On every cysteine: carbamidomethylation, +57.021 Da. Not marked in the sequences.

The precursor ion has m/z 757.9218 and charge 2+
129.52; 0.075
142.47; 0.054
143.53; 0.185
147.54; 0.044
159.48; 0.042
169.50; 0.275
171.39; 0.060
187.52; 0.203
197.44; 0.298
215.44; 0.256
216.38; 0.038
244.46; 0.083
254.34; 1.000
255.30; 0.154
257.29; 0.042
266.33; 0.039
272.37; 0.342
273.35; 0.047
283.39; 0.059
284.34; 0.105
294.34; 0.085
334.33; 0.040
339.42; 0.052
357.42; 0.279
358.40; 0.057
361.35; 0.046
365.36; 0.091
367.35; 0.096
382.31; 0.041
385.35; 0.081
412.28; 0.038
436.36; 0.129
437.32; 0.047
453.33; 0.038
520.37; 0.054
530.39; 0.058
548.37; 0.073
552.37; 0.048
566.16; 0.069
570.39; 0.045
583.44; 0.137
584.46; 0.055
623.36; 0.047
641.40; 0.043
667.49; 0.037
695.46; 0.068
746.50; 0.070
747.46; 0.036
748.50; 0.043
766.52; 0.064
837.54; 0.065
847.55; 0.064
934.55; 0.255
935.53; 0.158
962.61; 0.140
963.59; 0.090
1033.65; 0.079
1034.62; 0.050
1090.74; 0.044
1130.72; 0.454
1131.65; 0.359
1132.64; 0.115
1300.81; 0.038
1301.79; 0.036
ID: ITGLPVSTYFAAFK (prob. 99%)
PTMs: none
Error: +7.2 ppm
Intensity explained: 58%
Cleavages seen: 11 of 13
From protein: Glycerol kinase, glycosomal (GK, Q9NJP9)
Observed mass: 1513.829 Da
Order not shown by the fragments: I1-T2, F13-K14
What each peak is: {"254.34": "b(3)-H2O", "1130.72": "y(10)", "1131.65": "y(10) isotope", "272.37": "b(3)", "357.42": "a(4)", "215.44": "b(2)", "934.55": "y(8)", "935.53": "y(8) isotope", "583.44": "y(5)", "436.36": "y(4)", "367.35": "b(4)-H2O", "365.36": "y(3)", "294.34": "y(2)", "385.35": "b(4)", "1033.65": "y(9)", "746.50": "y(6)", "566.16": "y(10)++", "847.55": "y(7)", "584.46": "y(5) isotope", "1034.62": "y(9) isotope", "437.32": "y(4) isotope", "1300.81": "y(12)", "747.46": "y(6) isotope", "1301.79": "y(12) isotope"}

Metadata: The specimen is from Trypanosoma brucei. Biotin labelling (100 µM, 20 min), mitochondrial isolation, streptavidin bead pulldown, SDS-aided on-bead precipitation and trypsin digestion; nano-LC on a 65 cm CSH C18 column, Orbitrap Fusion Lumos, DDA with HCD and ion trap MS2. The sample: strain: procyclic form 29-13; material: mitochondrial extract; extract: streptavidin pulldown of biotinylated proteins; genotype: parental (no TurboID). Enzymatic digestion was performed using trypsin. The measurements used Orbitrap Fusion Lumos as the mass spectrometer and HCD for fragmentation. The fragment scans are low resolution (about ±0.5 m/z).